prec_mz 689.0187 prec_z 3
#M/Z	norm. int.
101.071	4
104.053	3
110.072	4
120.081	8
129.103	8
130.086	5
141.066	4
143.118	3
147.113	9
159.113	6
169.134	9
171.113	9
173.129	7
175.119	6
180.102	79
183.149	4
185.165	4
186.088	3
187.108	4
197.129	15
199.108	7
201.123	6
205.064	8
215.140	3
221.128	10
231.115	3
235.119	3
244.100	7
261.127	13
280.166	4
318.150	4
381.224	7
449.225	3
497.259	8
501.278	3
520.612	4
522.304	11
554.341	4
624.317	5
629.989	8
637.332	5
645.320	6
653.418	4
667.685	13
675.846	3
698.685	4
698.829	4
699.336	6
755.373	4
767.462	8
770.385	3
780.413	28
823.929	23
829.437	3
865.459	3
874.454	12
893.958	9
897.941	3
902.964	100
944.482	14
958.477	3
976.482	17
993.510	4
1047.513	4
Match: IM[Oxidation]GTSPLQIDRAEDRSIF
Chance of being right: 0.99
Mods: oxidation on M2; Chemical formula: C88H145N25O30S; Precursor mass error: +1.6 ppm; Explained intensity: 51%; Source protein: Carbamoyl-phosphate synthase [ammonia], mitochondrial (CPS1, P31327); Position in protein: 1075-1092; Taxon: Homo sapiens; Neutral mass: 2064.034 Da; Order not shown by the fragments: P6-D10, R11-E13, R15-F18
Peak assignments: 522.304 = y4, 637.332 = y5, 993.510 = y8, 497.259 = y8++, 780.413 = y13++, 823.929 = y14++, 874.454 = y15++, 902.964 = y16++, 976.482 = y17++, 261.127 = b2, 318.150 = b3, 944.482 = y17-CH4SO++, 197.129 = b2-CH4SO, 667.685 = p-CH4SO+++, 173.129 = int. SI-CO, 201.123 = int. SI, 205.064 = int. M[Oxidation]G, 101.071 = Imm-Q, 104.053 = Imm-M, 120.081 = Imm-F

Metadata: Sample species: Homo sapiens. Sample details: method: Q Exactive, LC-MS/MS. MS/MS fragmentation: HCD.